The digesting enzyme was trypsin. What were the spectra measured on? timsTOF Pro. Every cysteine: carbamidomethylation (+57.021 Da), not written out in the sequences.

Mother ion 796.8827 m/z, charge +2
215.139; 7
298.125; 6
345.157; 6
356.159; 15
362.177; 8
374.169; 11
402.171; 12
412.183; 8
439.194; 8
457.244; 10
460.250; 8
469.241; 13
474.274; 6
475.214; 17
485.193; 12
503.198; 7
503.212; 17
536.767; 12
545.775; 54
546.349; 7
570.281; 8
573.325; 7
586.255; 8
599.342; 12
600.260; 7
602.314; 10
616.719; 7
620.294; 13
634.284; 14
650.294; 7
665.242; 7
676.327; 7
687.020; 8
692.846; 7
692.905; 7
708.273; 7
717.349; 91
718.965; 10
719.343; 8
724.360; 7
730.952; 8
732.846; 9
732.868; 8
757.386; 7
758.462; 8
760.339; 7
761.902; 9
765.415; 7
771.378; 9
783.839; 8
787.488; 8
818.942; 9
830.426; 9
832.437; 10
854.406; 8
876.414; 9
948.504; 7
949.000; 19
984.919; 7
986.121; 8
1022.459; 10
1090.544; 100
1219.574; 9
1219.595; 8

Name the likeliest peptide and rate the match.
ELMEPYIPHYTSL
Probability: 99%

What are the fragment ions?
m/z 215.139: a2
m/z 356.159: b3-H2O
m/z 374.169: b3
m/z 402.171: int HYT
m/z 475.214: a4
m/z 485.193: b4-H2O
m/z 503.212: b4
m/z 536.767: y9-H2O^2+
m/z 545.775: y9^2+
m/z 586.255: int PHYTS
m/z 600.260: b5
m/z 620.294: y5
m/z 717.349: y6
m/z 771.378: int PYIPHY
m/z 830.426: y7
m/z 876.414: b7
m/z 1090.544: y9
m/z 1219.595: y10

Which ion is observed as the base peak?
m/z 1090.544 is identified as y9, representing the last 9 residues (PYIPHYTSL), charge 1+.

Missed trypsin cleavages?
There are none.

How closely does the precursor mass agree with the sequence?
That is an error of -5.3 ppm, since the calculated m/z is 796.8869.